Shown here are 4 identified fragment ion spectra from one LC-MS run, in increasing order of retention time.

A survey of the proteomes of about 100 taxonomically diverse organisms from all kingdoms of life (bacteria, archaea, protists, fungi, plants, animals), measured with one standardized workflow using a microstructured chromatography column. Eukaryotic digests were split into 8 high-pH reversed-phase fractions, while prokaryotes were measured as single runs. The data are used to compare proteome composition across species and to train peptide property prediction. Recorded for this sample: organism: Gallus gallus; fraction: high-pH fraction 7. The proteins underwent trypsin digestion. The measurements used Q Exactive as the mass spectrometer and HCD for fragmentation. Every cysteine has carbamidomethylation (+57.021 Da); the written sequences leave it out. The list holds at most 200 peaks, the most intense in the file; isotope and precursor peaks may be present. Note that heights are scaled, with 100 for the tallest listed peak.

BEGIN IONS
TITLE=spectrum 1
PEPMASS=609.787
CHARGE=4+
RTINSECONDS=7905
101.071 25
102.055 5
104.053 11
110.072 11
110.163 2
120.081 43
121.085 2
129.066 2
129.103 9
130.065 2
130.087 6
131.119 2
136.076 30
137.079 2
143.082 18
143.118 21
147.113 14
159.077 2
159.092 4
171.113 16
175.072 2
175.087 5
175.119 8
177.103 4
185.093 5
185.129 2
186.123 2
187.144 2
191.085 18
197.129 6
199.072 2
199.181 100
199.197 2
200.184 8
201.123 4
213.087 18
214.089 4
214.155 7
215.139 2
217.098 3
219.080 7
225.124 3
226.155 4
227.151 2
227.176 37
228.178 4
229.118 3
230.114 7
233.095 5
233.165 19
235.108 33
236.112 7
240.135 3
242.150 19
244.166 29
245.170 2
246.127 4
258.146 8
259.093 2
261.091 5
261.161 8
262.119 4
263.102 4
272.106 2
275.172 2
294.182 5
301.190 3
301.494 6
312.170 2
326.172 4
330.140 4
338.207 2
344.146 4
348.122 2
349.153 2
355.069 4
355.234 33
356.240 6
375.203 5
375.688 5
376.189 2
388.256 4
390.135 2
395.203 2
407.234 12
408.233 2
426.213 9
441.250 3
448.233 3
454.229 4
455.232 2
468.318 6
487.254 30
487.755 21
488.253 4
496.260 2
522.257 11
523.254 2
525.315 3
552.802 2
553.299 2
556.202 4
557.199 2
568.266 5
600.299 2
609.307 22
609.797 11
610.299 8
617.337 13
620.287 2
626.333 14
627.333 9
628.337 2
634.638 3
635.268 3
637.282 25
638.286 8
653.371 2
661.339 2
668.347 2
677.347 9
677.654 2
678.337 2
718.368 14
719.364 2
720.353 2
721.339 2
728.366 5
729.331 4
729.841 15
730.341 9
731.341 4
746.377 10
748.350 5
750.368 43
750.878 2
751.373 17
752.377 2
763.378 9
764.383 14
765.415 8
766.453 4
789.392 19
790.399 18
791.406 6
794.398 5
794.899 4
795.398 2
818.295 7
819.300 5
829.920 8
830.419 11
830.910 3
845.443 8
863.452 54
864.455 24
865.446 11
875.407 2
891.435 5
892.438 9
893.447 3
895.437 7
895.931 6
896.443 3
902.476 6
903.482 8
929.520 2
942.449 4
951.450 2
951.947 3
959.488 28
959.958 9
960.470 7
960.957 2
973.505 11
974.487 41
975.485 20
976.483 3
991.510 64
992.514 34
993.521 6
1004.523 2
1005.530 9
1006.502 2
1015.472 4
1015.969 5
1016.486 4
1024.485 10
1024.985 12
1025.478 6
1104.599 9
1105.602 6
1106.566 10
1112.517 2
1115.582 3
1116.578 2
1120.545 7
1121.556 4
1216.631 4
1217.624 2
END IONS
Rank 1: VASMEEMASFHTDAYLQHLQK
Chance of being right: 99%
Calculated mass: 2435.1250 Da; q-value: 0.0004; Order taken from the database: V1-A2, S9-F10, D13-A14
Ions assigned:
| m/z | ion |
|---|---|
| 147.113 | y1 |
| 275.172 | y2 |
| 388.256 | y3 |
| 525.315 | y4 |
| 653.371 | y5 |
| 766.453 | y6 |
| 929.520 | y7 |
| 1115.582 | y9 |
| 1216.631 | y10 |
| 677.347 | y11 2+ |
| 794.398 | y13 2+ |
| 829.920 | y14 2+ |
| 895.437 | y15 2+ |
| 959.958 | y16 2+ |
| 1024.485 | y17 2+ |
| 171.113 | b2 |
| 258.146 | b3 |
| 129.103 | y1-H2O |
| 130.087 | y1-NH3 |
| 600.299 | y10-NH3 2+ |
| 668.347 | y11-H2O 2+ |
| 951.450 | y16-NH3 2+ |
| 1015.472 | y17-H2O 2+ |
| 240.135 | b3-H2O |
| 143.118 | a2 |
| 101.071 | immonium Q |
| 102.055 | immonium E |
| 104.053 | immonium M |
| 110.072 | immonium H |
| 120.081 | immonium F |
| 136.076 | immonium Y |
| 121.085 | immonium F iso1 |
| 137.079 | immonium Y iso1 |
| 794.899 | y13 2+ iso1 |
| 795.398 | y13 2+ iso2 |
| 830.419 | y14 2+ iso1 |
| 951.947 | y16-NH3 2+ iso1 |
| 1015.969 | y17-H2O 2+ iso1 |
| 1024.985 | y17 2+ iso1 |
| 1025.478 | y17 2+ iso2 |
| 1116.578 | y9 iso1 |
| 1217.624 | y10 iso1 |
Apparently also in the isolation window: IIQLLDDYPK, charge 2, m/z 609.34; its peaks: b2 227.176, y2 244.166, b3 355.234, b4 468.318, y4 522.257, y5 637.282, y6 750.368, y7 863.452, y8 991.510, y9 1104.599

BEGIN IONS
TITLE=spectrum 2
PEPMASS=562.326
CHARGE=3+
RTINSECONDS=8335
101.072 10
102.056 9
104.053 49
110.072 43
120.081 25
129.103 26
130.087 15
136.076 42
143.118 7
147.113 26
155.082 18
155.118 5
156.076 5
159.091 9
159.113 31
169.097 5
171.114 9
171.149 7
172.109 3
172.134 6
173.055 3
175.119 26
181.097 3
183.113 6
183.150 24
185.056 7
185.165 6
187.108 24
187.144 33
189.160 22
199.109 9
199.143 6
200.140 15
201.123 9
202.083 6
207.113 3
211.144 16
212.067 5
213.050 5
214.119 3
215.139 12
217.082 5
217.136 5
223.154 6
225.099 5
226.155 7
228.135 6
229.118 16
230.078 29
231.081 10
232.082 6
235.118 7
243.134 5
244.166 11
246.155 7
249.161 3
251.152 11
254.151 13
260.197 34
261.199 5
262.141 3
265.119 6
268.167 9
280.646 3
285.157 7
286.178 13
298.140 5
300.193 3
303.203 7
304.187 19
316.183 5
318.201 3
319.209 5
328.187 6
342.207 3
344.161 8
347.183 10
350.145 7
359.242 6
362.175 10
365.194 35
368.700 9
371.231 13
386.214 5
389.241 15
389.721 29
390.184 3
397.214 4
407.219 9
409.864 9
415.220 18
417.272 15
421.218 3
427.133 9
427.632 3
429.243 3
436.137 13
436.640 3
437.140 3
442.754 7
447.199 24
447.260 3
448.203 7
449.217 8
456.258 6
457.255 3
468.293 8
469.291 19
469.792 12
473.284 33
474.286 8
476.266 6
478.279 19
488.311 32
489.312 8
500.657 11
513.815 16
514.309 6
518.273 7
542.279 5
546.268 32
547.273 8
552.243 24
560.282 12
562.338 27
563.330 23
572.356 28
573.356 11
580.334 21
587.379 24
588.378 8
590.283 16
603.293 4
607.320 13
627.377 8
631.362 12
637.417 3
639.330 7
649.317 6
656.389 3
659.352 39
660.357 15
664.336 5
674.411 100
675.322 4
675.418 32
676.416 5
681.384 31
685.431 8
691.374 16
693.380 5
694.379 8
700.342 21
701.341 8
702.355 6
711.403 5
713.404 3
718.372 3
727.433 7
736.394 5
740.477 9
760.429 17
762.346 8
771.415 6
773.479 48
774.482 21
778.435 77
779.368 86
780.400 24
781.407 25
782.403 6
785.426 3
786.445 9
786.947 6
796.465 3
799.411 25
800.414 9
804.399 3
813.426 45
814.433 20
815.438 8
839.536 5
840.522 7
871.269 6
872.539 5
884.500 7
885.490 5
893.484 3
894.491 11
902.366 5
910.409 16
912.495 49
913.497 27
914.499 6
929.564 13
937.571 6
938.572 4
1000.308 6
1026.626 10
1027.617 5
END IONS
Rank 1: LPPHDVPGVVSVVELK
Chance of being right: 99%
Calculated mass: 1683.9560 Da; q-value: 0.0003; Order taken from the database: P3-D5
Ions assigned:
| m/z | ion |
|---|---|
| 147.113 | y1 |
| 260.197 | y2 |
| 389.241 | y3 |
| 488.311 | y4 |
| 587.379 | y5 |
| 674.411 | y6 |
| 773.479 | y7 |
| 872.539 | y8 |
| 929.564 | y9 |
| 1026.626 | y10 |
| 513.815 | y10 2+ |
| 786.445 | y15 2+ |
| 211.144 | b2 |
| 560.282 | b5 |
| 280.646 | b5 2+ |
| 659.352 | b6 |
| 813.426 | b8 |
| 407.219 | b8 2+ |
| 912.495 | b9 |
| 129.103 | y1-H2O |
| 130.087 | y1-NH3 |
| 371.231 | y3-H2O |
| 542.279 | b5-H2O |
| 894.491 | b9-H2O |
| 183.150 | a2 |
| 631.362 | a6 |
| 884.500 | a9 |
| 254.151 | int. VPG |
| 268.167 | int. VVS-H2O |
| 286.178 | int. VVS |
| 328.187 | int. VVE |
| 350.145 | int. PHD |
| 415.220 | int. SVVE |
| 447.199 | int. PPHD |
| 449.217 | int. PHDV |
| 546.268 | int. PPHDV |
| 603.293 | int. PHDVPG |
| 102.056 | immonium E |
| 110.072 | immonium H |
| 261.199 | y2 iso1 |
| 448.203 | int. PPHD iso1 |
| 489.312 | y4 iso1 |
| 547.273 | int. PPHDV iso1 |
| 588.378 | y5 iso1 |
| 660.357 | b6 iso1 |
| 675.418 | y6 iso1 |
| 676.416 | y6 iso2 |
| 774.482 | y7 iso1 |
| 786.947 | y15 2+ iso1 |
| 814.433 | b8 iso1 |
| 815.438 | b8 iso2 |
| 913.497 | b9 iso1 |
| 914.499 | b9 iso2 |

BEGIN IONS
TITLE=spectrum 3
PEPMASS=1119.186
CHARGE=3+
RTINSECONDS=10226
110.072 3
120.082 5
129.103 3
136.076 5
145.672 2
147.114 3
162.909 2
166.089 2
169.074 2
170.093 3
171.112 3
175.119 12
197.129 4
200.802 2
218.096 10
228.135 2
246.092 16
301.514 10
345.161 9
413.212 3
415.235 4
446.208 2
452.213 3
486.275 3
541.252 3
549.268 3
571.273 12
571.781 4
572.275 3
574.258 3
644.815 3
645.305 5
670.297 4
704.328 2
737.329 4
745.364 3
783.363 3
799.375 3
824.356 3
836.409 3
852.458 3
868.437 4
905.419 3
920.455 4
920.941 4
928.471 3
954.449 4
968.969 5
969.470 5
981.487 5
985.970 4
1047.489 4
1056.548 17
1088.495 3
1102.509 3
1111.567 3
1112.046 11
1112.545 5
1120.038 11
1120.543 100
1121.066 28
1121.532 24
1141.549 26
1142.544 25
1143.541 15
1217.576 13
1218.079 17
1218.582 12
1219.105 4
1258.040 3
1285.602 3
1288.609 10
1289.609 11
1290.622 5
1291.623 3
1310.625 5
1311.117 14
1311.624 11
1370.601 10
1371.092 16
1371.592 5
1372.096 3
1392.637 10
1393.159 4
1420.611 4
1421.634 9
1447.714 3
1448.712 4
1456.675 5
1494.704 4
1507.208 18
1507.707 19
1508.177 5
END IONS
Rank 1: NMVTQYWPDREPPPGEAVFPFNIHENDR
Chance of being right: 90%
Calculated mass: 3354.5516 Da; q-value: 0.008; Order taken from the database: N1-M2, W7-E11, P12-V18, P20-N22, H24-D27
Ions assigned:
| m/z | ion |
|---|---|
| 175.119 | y1 |
| 670.297 | y5 |
| 783.363 | y6 |
| 1141.549 | y9 |
| 571.273 | y9 2+ |
| 1288.609 | y10 |
| 644.815 | y10 2+ |
| 246.092 | b2 |
| 345.161 | b3 |
| 446.208 | b4 |
| 574.258 | b5 |
| 737.329 | b6 |
| 1420.611 | b11 |
| 1102.509 | y19-NH3 2+ |
| 799.375 | b13-NH3 2+ |
| 218.096 | a2 |
| 1392.637 | a11 |
| 415.235 | int. AVFP |
| 452.213 | int. PPGEA |
| 549.268 | int. PPPGEA |
| 110.072 | immonium H |
| 120.082 | immonium F |
| 136.076 | immonium Y |
| 1142.544 | y9 iso1 |
| 1143.541 | y9 iso2 |
| 1289.609 | y10 iso1 |
| 1290.622 | y10 iso2 |
| 1291.623 | y10 iso3 |

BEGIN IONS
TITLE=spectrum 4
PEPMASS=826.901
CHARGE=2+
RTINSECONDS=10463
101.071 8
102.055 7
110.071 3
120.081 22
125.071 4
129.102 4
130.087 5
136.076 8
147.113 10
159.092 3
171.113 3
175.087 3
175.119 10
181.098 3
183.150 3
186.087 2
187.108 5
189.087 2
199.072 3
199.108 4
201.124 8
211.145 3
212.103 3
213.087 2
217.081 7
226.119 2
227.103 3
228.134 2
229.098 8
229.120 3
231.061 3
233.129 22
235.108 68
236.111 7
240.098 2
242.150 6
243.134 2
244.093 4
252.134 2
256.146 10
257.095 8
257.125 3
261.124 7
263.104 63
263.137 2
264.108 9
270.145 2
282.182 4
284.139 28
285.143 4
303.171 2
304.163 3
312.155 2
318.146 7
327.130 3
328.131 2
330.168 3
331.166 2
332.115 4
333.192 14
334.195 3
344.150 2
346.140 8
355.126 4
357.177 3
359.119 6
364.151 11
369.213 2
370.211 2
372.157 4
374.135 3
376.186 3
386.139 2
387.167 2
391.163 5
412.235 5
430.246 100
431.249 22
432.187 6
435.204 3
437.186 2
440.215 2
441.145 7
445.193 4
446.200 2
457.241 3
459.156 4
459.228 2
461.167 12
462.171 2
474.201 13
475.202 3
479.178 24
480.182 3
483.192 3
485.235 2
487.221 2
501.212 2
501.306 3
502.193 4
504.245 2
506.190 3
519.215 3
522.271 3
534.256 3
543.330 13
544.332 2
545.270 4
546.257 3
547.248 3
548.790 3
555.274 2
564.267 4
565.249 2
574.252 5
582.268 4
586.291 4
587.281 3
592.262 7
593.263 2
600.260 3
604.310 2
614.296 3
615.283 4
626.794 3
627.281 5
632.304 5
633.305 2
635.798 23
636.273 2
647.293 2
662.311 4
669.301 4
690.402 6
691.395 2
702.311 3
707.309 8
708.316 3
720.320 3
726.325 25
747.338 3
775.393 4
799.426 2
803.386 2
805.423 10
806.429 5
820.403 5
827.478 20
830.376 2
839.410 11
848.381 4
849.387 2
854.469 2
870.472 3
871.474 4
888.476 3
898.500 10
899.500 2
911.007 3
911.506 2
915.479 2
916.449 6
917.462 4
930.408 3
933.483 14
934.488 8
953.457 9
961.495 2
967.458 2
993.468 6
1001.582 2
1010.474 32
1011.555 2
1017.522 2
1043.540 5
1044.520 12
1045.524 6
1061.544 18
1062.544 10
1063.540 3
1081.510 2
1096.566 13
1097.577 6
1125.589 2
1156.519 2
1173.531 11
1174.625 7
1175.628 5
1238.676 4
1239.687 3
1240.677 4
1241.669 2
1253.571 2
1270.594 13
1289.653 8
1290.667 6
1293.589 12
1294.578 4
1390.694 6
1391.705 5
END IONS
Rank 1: DFTDIQQDFLPWK
Chance of being right: 99%
Calculated mass: 1651.7882 Da; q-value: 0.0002; Order taken from the database: D1-F2
Ions assigned:
| m/z | ion |
|---|---|
| 147.113 | y1 |
| 333.192 | y2 |
| 430.246 | y3 |
| 543.330 | y4 |
| 690.402 | y5 |
| 805.423 | y6 |
| 933.483 | y7 |
| 1061.544 | y8 |
| 1174.625 | y9 |
| 1289.653 | y10 |
| 1390.694 | y11 |
| 263.104 | b2 |
| 364.151 | b3 |
| 479.178 | b4 |
| 592.262 | b5 |
| 720.320 | b6 |
| 848.381 | b7 |
| 129.102 | y1-H2O |
| 130.087 | y1-NH3 |
| 412.235 | y3-H2O |
| 915.479 | y7-H2O |
| 916.449 | y7-NH3 |
| 1043.540 | y8-H2O |
| 1044.520 | y8-NH3 |
| 522.271 | y8-H2O 2+ |
| 346.140 | b3-H2O |
| 461.167 | b4-H2O |
| 574.252 | b5-H2O |
| 702.311 | b6-H2O |
| 830.376 | b7-H2O |
| 235.108 | a2 |
| 564.267 | a5 |
| 183.150 | int. LP-CO |
| 189.087 | int. TD-CO |
| 199.072 | int. TD-H2O |
| 201.124 | int. DI-CO |
| 211.145 | int. LP |
| 217.081 | int. TD |
| 229.120 | int. DI |
| 242.150 | int. IQ |
| 244.093 | int. QD |
| 256.146 | int. PW-CO |
| 257.125 | int. QQ |
| 284.139 | int. PW |
| 312.155 | int. TDI-H2O |
| 330.168 | int. TDI |
| 357.177 | int. DIQ |
| 370.211 | int. IQQ |
| 376.186 | int. DFL |
| 391.163 | int. QDF |
| 485.235 | int. DIQQ |
| 504.245 | int. QDFL |
| 101.071 | immonium Q |
| 120.081 | immonium F |
| 159.092 | immonium W |
| 236.111 | a2 iso1 |
| 264.108 | b2 iso1 |
| 285.143 | int. PW iso1 |
| 334.195 | y2 iso1 |
| 431.249 | y3 iso1 |
| 462.171 | b4-H2O iso1 |
| 480.182 | b4 iso1 |
| 544.332 | y4 iso1 |
| 593.263 | b5 iso1 |
| 806.429 | y6 iso1 |
| 849.387 | b7 iso1 |
| 934.488 | y7 iso1 |
| 1045.524 | y8-NH3 iso1 |
| 1062.544 | y8 iso1 |
| 1063.540 | y8 iso2 |
| 1175.628 | y9 iso1 |
| 1290.667 | y10 iso1 |
| 1391.705 | y11 iso1 |
Apparently also in the isolation window: DDQFLSAGQLLPDNFIAACTER, charge 3, m/z 827.73; its peaks: y1 175.119, b2 231.061, y2 304.163, b3 359.119, b4 506.190, y5 636.273, y7 820.403, y9 1081.510, y11 1293.589